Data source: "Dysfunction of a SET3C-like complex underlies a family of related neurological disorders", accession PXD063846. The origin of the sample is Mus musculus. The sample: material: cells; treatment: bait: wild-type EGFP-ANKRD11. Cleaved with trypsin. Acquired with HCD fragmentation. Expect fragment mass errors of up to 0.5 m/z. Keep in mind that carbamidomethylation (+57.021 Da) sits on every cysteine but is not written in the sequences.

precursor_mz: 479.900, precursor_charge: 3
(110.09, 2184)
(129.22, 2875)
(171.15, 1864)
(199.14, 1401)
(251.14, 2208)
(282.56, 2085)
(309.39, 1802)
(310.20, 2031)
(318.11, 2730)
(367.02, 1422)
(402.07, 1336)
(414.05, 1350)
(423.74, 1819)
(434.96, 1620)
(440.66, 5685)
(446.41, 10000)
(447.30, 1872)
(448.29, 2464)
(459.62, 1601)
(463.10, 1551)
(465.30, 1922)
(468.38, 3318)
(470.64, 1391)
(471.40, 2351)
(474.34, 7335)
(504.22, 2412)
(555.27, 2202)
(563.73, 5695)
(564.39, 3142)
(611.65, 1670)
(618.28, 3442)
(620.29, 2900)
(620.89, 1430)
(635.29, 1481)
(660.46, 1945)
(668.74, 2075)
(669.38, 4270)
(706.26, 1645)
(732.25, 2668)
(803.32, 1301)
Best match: TPLHDAANNGHYK (secure, 99%)
PTMs: none
Molecular formula: C62H92N20O20
Monoisotopic mass: 1436.6797 Da
Intensity explained: 47%
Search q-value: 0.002
From protein: Ankyrin repeat domain-containing protein 11 (Ankrd11, E9Q4F7)
Protein positions: 236-248
Precursor neutral mass: 1436.678 Da
Peptide ends: one end was not made by the enzyme
Order not shown by the fragments: H4-D5, G10-H11, Y12-K13
Marked peaks:
110.09: immonium H
171.15: a2
199.14: b2
282.56: b5(2+)
310.20: y2
318.11: b6(2+)
367.02: y6(2+)
414.05: y11(3+)
446.41: y12(3+)
504.22: y4
563.73: y10(2+)
618.28: y5
620.29: y11(2+)
635.29: b6
668.74: y12(2+)
706.26: b7
732.25: y6
803.32: y7 or b8-NH3